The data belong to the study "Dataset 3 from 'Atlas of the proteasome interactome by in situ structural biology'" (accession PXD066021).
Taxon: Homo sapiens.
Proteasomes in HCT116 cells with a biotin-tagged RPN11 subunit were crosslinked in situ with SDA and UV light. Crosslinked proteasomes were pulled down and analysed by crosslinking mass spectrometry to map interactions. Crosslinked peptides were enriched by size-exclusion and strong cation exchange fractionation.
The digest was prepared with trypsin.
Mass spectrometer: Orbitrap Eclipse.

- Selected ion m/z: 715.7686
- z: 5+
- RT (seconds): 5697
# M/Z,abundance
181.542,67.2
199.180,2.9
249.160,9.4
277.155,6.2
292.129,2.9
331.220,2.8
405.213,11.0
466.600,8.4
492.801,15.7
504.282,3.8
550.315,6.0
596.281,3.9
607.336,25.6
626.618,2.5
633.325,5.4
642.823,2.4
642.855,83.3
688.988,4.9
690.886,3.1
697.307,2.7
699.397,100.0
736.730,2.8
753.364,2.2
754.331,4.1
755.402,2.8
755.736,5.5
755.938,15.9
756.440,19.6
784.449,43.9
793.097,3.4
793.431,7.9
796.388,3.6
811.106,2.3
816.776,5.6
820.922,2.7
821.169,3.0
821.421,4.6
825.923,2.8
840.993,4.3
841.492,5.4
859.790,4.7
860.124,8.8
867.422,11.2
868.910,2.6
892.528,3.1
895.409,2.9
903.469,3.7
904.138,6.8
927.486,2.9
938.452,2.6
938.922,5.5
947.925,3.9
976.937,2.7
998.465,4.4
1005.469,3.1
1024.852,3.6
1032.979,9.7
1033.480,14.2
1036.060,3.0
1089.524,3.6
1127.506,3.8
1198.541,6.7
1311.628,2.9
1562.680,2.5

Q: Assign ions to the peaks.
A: y2 +RR at 331.22, y9^2+ at 492.80, y10^2+ +D at 550.32, y11^2+ +N at 607.34, y12^2+ +A at 642.86, y13^2+ +L at 699.40, y13^3+ at 466.60, y14^2+ +I at 755.94, y15^2+ +G at 784.45, y16^2+ +L at 840.99, y22^3+ at 755.40, y23^3+ +I at 793.10, y24^3+ +A at 816.78, y25^3+ +E at 859.79, y26^3+ +M at 903.47, b2 +LY at 277.16, b3 +Q at 405.21, b4 +V at 504.28, b5 +E at 633.33, b6 +Y at 796.39, b7 +A at 867.42, b8 +M at 998.47, b9 +E at 1127.51, b10 +A at 1198.54, b11 +I at 1311.63, b13^2+ +GH at 753.36, b17^2+ at 947.93, b19^2+ +LG at 1032.98, b20^2+ +I at 1089.52, y13-17^2+ at 690.89, b17-18^2+ at 938.92, a2 at 249.16, int. YQ at 292.13, y22^3+ iso1 at 755.74, y14^2+ iso1 at 756.44, y23^3+ iso1 at 793.43, y16^2+ iso1 at 841.49, y25^3+ iso1 at 860.12, b19^2+ iso1 at 1033.48

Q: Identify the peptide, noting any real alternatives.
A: LYQVEYAMEAIGHAGTC(cam)LGILANDGVLLAAERR [99%]

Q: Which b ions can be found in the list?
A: b2, b3, b4, b5, b6, b7, b8, b9, b10, b11, b13, b17, b19 and b20.

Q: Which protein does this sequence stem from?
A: Proteasome subunit alpha type-4 (PSMA4, P25789), residues 18 to 50.

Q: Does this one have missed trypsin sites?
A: The count is 1, after R32.

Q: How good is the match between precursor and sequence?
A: With a calculated m/z of 715.7687, the error comes to -0.2 ppm.